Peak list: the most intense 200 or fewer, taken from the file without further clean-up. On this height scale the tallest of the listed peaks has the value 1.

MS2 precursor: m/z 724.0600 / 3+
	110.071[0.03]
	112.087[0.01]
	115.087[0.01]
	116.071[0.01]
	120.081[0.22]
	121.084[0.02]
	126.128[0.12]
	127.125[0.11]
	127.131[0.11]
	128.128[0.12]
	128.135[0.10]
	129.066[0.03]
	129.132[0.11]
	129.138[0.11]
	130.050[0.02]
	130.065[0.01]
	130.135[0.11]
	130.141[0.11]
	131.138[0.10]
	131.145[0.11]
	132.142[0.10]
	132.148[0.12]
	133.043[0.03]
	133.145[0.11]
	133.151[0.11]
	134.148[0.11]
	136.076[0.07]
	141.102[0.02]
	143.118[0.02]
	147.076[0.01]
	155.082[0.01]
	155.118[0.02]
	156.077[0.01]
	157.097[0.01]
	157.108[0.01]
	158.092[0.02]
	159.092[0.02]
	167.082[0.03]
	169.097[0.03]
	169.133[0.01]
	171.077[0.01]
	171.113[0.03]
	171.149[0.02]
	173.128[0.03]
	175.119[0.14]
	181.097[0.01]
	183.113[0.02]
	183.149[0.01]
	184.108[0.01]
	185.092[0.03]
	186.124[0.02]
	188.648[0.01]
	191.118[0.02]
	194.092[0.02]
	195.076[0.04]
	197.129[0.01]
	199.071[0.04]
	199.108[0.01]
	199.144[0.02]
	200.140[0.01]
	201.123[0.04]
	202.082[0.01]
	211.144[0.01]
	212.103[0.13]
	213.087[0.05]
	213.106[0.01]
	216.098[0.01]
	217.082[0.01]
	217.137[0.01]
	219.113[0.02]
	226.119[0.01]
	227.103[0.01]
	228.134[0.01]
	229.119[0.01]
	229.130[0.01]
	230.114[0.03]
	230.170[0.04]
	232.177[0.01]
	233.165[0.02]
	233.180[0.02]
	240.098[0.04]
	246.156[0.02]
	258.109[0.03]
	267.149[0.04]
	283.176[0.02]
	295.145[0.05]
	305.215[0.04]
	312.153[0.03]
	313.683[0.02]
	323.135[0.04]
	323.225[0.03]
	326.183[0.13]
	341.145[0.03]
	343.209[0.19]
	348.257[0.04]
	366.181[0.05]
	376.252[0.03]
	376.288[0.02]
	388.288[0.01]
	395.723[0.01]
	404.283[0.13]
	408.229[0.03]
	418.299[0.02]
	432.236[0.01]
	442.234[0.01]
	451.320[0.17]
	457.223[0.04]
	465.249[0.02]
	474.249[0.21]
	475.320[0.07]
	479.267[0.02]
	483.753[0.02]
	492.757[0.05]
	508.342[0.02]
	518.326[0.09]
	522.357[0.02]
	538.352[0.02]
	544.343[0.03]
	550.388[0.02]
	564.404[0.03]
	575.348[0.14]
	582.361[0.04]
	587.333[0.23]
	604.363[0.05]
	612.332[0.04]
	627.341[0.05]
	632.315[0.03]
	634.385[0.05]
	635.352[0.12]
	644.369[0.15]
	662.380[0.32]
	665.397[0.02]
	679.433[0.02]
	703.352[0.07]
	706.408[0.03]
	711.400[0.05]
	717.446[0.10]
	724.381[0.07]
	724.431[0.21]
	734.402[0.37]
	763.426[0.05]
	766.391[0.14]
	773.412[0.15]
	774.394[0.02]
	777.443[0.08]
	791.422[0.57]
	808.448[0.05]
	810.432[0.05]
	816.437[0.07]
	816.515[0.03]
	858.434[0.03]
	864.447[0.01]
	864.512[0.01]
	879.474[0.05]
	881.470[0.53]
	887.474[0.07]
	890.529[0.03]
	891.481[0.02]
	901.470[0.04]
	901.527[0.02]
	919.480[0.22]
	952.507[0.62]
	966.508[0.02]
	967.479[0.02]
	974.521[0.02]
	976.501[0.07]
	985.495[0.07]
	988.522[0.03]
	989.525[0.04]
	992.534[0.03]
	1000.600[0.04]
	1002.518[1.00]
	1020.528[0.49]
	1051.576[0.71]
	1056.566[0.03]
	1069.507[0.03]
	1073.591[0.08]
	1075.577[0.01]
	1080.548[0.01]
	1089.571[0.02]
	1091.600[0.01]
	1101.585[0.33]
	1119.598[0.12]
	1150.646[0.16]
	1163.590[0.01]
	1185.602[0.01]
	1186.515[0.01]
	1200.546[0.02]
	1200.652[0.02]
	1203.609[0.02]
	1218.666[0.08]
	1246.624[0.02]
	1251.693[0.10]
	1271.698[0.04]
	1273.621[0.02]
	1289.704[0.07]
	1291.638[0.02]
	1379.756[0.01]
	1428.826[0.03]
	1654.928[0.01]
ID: (tmtpro)-VNGSEQTVVAFFIMPAR
Estimated confidence: near certain, 99%
Alternatives: none close
Modified residues: a TMTpro tag on the N-terminus
Molecular formula: C92[13C]7H157N23[15N]2O27S
Explained intensity: 74%
Bonds covered: 16 of 16
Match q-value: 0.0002
Protein: Glycogen [starch] synthase, muscle (Gys1, A2RRU1)
Position in protein: 355-371
Protein's organism: Rattus norvegicus
Residues whose order the peaks leave open: none
Assigned peaks:
b7-H2O	1002.518
y9	1051.576
y8	952.507
b5	791.422
y7	881.470
b7	1020.528
y6	734.402
b8-H2O	1101.585
b4	662.380
y5	587.333
Imm-F	120.081
b6	919.480
y4	474.249
y3	343.209
y10	1150.646
b4-H2O	644.369
b5-H2O	773.412
y1	175.119
b3	575.348
internal QT-H2O	212.103
y3-NH3	326.183
b1	404.283
reporter ion	132.148
reporter ion	128.128
b8	1119.598
reporter ion	126.128
reporter ion	131.145
reporter ion	133.145
reporter ion	127.125
reporter ion	134.148
reporter ion	133.151
reporter ion	130.141
reporter ion	127.131
reporter ion	129.132
reporter ion	130.135
reporter ion	129.138
reporter ion	132.142
reporter ion	128.135
reporter ion	131.138
y11	1251.693
b2	518.326
b9	1218.666
b10	1289.704
a5	763.426
a4	634.385
internal FF	295.145
internal AFF	366.181
y4-NH3	457.223
b10-H2O	1271.698
cleaved tag	305.215
b6-H2O	901.470
internal SE-H2O	199.071
internal TV	201.123
internal EQ-H2O	240.098
internal FF-CO	267.149
a7	992.534
internal PA	169.097
internal EQ	258.109
internal TV-CO	173.128
internal QT	230.114
internal FFI	408.229
internal VA	171.113
internal AFFI	479.267
internal VAFF	465.249
internal VV-CO	171.149
b5-NH3	774.394
internal VV	199.144
b9-H2O	1200.652
internal AF	219.113
internal PA-CO	141.102
y1-NH3	158.092
internal VA-CO	143.118
internal AF-CO	191.118
a1	376.288
a6	891.481
y2	246.156
internal TV-H2O	183.113
Imm-F iso1	121.084
y2-NH3	229.130
y12	1379.756
internal SE	217.082
a8	1091.600
y7-NH3	864.447
internal QT-H2O iso1	213.106
y1-H2O	157.108
Imm-R-NH3	112.087

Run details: Source organism: Rattus norvegicus. Sample details: material: hippocampus; time: young adult (8 weeks old at start); tmt mix: ethanol gavage and water gavage rats; fraction: 16. Protease for the digest: trypsin. The data come from Q Exactive HF.